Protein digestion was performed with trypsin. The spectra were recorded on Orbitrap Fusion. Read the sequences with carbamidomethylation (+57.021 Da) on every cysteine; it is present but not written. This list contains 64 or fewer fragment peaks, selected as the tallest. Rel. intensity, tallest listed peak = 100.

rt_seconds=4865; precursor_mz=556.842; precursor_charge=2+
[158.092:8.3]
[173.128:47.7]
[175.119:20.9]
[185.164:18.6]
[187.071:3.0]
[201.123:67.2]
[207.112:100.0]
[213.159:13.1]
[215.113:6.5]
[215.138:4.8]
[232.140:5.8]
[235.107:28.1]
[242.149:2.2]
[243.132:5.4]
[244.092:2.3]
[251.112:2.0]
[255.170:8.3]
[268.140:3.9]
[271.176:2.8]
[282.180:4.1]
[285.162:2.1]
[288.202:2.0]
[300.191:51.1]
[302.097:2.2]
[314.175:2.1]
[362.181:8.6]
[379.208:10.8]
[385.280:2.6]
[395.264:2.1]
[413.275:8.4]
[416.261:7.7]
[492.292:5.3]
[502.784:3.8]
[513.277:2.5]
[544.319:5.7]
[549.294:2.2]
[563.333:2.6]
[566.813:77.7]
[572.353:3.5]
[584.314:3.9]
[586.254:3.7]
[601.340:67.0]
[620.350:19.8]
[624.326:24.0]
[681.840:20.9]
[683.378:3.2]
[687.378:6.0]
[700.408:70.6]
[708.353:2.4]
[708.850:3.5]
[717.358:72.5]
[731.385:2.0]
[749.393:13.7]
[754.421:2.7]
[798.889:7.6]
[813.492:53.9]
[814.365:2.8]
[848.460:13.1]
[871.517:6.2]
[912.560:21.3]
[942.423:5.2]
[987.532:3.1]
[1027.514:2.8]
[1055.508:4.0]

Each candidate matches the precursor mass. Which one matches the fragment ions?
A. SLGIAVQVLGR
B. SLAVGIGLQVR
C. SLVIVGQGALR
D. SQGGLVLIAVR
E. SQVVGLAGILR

Candidate C, SLVIVGQGALR. Matched b and y ions by option: 5 for A, 4 for B, 11 for C, 1 for D and 2 for E.

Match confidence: confident
Labelled peaks:
y1-NH3	158.092
a2	173.128
y1	175.119
internal LV-CO	185.164
b2	201.123
internal LV	213.159
internal GAL	242.149
y2-NH3	271.176
b3-H2O	282.180
y2	288.202
b3	300.191
a4	385.280
b4-H2O	395.264
b4	413.275
y4	416.261
y5	544.319
y6-NH3	584.314
y6	601.340
y7-NH3	683.378
y7	700.408
y8	813.492
y9	912.560
Probably co-isolated: AYADDQRVEGAIFGR, 3+, precursor 556.61. Ions: y2 232.140, b2 235.107, y3 379.208, y4 492.292, y6 620.350, y7 749.393, y8 848.460